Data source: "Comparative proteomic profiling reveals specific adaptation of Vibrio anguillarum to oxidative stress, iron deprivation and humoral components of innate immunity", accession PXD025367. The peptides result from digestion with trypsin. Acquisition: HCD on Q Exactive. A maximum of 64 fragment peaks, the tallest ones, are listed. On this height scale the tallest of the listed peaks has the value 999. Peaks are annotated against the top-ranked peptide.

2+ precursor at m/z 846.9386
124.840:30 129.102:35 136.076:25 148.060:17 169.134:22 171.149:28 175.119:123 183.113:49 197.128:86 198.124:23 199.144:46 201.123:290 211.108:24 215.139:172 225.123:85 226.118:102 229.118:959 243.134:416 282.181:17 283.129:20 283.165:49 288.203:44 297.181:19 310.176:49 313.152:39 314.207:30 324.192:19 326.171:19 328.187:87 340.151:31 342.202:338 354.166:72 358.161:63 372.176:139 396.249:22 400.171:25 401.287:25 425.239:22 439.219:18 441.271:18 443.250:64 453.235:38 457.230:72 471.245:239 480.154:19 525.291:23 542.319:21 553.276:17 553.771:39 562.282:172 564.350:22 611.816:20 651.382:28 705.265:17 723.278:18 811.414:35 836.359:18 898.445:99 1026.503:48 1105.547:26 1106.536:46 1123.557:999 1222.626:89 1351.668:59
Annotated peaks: 175.119: y1, 288.203: y2, 401.287: y3, 564.350: y4, 651.382: y5, 811.414: y6, 898.445: y7, 1026.503: y8, 1123.557: y9, 562.282: y9^2+, 1222.626: y10, 611.816: y10^2+, 1351.668: y11, 229.118: b2, 342.202: b3, 471.245: b4, 1105.547: y9-H2O, 1106.536: y9-NH3, 553.276: y9-H2O^2+, 553.771: y9-NH3^2+, 211.108: b2-H2O, 324.192: b3-H2O, 453.235: b4-H2O, 201.123: a2, 314.207: a3, 443.250: a4, 169.134: VP-CO internal, 197.128: VP internal, 198.124: PQ-CO internal, 215.139: EI-CO internal, 225.123: EI-H2O internal, 226.118: PQ internal, 243.134: EI internal, 313.152: PQS internal, 326.171: EVP internal, 354.166: EIE-H2O internal, 372.176: EIE internal, 723.278: PQSC[+57.0215]SY internal, 136.076: Y immonium
First choice: VEIEVPQSC[+57.0215]SYILR
Estimated confidence: 99%
Other candidates: none found
Modified residues: carbamidomethylation on C9
Formula: C74H121N19O24S
Calculated mass: 1691.8553 Da
Share of listed intensity explained: 86%
Bonds covered: 12 of 13
Precursor neutral mass: 1691.863 Da